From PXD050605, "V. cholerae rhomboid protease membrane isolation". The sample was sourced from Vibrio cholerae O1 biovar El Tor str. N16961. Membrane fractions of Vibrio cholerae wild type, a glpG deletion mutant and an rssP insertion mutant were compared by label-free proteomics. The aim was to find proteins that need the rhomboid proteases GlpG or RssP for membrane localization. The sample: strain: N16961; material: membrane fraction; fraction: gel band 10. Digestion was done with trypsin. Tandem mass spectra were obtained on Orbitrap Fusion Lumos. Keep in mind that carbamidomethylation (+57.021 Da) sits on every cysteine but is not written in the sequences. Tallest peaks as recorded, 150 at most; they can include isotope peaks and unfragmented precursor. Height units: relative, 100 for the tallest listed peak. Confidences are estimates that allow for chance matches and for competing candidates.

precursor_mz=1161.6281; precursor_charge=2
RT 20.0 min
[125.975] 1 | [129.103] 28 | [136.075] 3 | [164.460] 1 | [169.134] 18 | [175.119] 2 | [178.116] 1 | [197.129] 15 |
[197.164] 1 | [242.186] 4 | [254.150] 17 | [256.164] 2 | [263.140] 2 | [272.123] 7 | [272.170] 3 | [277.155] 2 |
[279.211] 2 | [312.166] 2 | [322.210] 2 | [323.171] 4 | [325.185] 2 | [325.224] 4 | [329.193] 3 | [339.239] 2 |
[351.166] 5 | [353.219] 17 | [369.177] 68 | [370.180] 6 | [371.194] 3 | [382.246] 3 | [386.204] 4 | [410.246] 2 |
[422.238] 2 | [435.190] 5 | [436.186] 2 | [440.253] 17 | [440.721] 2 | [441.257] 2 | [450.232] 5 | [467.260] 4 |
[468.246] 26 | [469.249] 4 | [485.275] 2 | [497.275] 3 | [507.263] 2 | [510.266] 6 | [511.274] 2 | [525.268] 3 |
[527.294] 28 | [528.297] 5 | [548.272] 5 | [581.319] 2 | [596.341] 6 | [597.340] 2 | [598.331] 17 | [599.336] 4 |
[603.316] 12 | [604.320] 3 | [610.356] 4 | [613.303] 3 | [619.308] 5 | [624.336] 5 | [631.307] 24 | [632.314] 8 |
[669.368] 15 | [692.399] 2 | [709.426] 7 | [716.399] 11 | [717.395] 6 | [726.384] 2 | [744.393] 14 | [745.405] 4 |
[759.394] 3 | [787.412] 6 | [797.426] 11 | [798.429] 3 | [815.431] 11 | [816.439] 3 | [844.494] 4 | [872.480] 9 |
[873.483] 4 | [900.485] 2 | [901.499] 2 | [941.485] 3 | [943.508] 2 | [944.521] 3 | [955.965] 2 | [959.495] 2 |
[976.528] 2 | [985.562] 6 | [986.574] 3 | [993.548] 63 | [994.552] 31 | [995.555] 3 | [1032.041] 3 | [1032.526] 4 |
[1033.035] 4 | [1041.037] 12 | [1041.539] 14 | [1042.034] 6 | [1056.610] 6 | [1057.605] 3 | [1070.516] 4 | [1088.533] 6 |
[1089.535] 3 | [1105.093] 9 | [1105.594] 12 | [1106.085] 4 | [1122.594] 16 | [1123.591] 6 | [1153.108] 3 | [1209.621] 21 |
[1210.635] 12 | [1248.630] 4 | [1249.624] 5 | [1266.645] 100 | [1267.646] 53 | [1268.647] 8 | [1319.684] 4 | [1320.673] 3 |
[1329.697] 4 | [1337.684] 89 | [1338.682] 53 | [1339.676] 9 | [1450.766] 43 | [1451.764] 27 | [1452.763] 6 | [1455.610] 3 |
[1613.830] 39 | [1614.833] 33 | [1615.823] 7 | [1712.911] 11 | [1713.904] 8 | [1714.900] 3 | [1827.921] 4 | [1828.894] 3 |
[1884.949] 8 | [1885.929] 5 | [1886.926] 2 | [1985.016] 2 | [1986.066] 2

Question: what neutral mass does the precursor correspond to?
Taking the proton mass 1.00728 off the m/z and then multiplying by 2 gives 2321.242 Da.

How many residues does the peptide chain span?
23 residues in total.

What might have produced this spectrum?
1. IKPVGDVYLAGSEPVQAAPTGPR [99%]

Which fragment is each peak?
1266.645 = y13, 1337.684 = y14, 369.177 = internal PVGD, 993.548 = y10, 1338.682 = y14 isotope, 1267.646 = y13 isotope, 1450.766 = y15, 1613.830 = y16, 1614.833 = y16 isotope, 994.552 = y10 isotope, 527.294 = y5, 1451.764 = y15 isotope, 468.246 = internal PVGDV, 631.307 = internal PVGDVY, 1209.621 = y12, 169.134 = internal PV-CO, 254.150 = internal PVG, 598.331 = y6, 1122.594 = y11, 197.129 = internal PV, 669.368 = y7, 1041.539 = y21 2+ isotope, 1041.037 = y21 2+, 1105.594 = y22 2+ isotope, 797.426 = y8, 1712.911 = y17, 1339.676 = y14 2nd isotope, 1105.093 = y22 2+, 1268.647 = y13 2nd isotope, 632.314 = internal PVGDVY isotope, 1884.949 = y19, 1713.904 = y17 isotope, 1615.823 = y16 2nd isotope, 709.426 = b7, 272.123 = internal VGD, 1452.763 = y15 2nd isotope, 1056.610 = b10, 370.180 = internal PVGD isotope, 1042.034 = y21 2+ 2nd isotope, 1123.591 = y11 isotope, 510.266 = y5-NH3, 528.297 = y5 isotope, 1249.624 = y13-NH3, 435.190 = internal GDVY, 467.260 = internal PVQAA, 242.186 = b2, 1248.630 = y13-H2O, 1032.526 = y21-NH3 2+, 469.249 = internal PVGDV isotope, 1329.697 = b13, 1827.921 = y18, 1033.035 = y21-NH3 2+ isotope, 325.224 = internal KPV, 599.336 = y6 isotope, 610.356 = b6, 798.429 = y8 isotope, 995.555 = y10 2nd isotope, 272.170 = y2, 1032.041 = y21-H2O 2+, 1057.605 = b10 isotope, 329.193 = y3, 1714.900 = y17 2nd isotope, 1153.108 = precursor-NH3 2+, 136.075 = imm. Y, 371.194 = internal VGDV, 382.246 = internal KPVG, 325.185 = internal PVQ, 692.399 = b7-NH3, 322.210 = b3-NH3, 976.528 = y10-NH3, 175.119 = y1, 263.140 = internal VY, 312.166 = y3-NH3, 277.155 = internal YL, 339.239 = b3

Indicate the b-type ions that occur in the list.
b2, b3, b6, b7, b10 and b13.

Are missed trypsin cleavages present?
None were missed.